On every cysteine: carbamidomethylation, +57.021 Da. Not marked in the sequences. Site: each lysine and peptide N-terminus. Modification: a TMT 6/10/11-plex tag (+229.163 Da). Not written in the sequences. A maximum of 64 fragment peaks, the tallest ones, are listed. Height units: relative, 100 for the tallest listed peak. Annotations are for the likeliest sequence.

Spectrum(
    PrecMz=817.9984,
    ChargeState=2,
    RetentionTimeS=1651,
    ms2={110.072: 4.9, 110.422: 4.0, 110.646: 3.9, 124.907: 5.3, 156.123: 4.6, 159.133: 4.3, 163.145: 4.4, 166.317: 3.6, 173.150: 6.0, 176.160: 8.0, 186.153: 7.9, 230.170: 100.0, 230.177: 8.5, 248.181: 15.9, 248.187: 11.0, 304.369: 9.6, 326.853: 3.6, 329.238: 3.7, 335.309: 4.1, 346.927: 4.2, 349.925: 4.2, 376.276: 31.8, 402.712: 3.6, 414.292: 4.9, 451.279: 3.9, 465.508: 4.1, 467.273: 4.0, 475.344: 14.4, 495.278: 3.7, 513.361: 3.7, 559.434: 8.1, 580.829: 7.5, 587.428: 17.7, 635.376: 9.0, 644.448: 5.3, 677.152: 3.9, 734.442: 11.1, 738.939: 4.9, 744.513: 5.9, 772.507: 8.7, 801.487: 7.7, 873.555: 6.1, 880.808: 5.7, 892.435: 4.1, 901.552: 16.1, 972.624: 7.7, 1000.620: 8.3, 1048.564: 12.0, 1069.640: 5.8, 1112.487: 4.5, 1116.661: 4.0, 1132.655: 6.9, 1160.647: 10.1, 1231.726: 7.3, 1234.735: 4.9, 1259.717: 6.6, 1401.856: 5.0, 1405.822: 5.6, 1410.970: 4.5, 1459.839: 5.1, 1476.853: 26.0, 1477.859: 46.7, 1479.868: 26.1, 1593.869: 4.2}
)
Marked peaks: 230.170: intact tag; 376.276: y(1)+; 451.279: b(4)++; 475.344: y(2)+; 559.434: a(1)+; 580.829: b(6)++; 587.428: b(1)+; 635.376: y(3)+; 644.448: b(2)+; 734.442: y(4)+; 744.513: a(3)+; 772.507: b(3)+; 873.555: a(4)+; 901.552: b(4)+; 972.624: a(5)+; 1000.620: b(5)+; 1048.564: y(7)+; 1132.655: a(6)+; 1160.647: b(6)+; 1231.726: a(7)+; 1259.717: b(7)+
Candidates, best first: {"KGQEVCVK": 0.99}
Modified residues: only the fixed ones | Chemical formula: C63[13C]12H130N15[15N]3O19S | Calculated mass: 1633.9794 Da | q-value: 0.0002 | Protein: Eukaryotic translation initiation factor 5B (EIF5B, O60841) | Location: 1153-1160 | Measured neutral mass: 1633.982 Da

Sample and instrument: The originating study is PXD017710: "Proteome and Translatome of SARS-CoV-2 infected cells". Species: Homo sapiens. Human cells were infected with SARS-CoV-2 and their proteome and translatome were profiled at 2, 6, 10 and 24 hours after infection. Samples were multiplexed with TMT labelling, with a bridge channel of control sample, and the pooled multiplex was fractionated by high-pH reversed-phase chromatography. Recorded for this sample: run type: fraction series; material: cells; fraction: 6. Peptides were produced with trypsin as the protease. Measured on Q Exactive HF (HCD).